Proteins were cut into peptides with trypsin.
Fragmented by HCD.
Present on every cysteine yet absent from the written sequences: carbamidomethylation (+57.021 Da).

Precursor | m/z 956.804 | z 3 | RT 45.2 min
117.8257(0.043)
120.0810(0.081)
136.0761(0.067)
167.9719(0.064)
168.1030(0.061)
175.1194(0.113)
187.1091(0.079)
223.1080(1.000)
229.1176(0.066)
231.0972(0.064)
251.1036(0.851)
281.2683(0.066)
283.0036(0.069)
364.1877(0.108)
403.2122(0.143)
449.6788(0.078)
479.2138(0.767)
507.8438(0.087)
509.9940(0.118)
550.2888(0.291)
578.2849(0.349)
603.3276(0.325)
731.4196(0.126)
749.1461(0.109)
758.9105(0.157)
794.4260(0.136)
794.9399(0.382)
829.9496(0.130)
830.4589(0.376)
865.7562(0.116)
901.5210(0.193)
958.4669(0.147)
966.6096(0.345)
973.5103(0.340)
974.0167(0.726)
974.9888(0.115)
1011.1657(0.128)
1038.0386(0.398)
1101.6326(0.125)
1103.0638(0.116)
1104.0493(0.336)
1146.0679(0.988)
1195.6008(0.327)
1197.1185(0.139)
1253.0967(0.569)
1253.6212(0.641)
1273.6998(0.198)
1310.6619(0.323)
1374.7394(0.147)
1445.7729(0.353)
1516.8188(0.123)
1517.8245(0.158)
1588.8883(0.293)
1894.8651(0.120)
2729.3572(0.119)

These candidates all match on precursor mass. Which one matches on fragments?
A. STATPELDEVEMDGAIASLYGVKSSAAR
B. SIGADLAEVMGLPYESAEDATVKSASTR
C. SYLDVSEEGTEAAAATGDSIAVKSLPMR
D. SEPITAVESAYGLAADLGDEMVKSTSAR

Option C, SYLDVSEEGTEAAAATGDSIAVKSLPMR.

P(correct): 99%
Explained peaks: 223.1080 -> a2+, 1146.0679 -> y23++, 251.1036 -> b2+, 479.2138 -> b4+, 974.0167 -> y20++ M+1, 1253.0967 -> y25++, 1038.0386 -> y21++, 1445.7729 -> y14+, 578.2849 -> b5+, 973.5103 -> y20++, 1195.6008 -> y24++, 603.3276 -> y5+, 550.2888 -> a5+, 1273.6998 -> y12+, 901.5210 -> y8+, 1517.8245 -> y15+ M+1, 758.9105 -> y15++, 1374.7394 -> y13+, 403.2122 -> y3+, 794.4260 -> y16++, 829.9496 -> y17++, 731.4196 -> y6+, 1101.6326 -> y10+, 1516.8188 -> y15+, 175.1194 -> y1+, 364.1877 -> b3+, 187.1091 -> int(VS), 136.0761 -> Y immonium, 229.1176 -> int(LD), 231.0972 -> int(TE)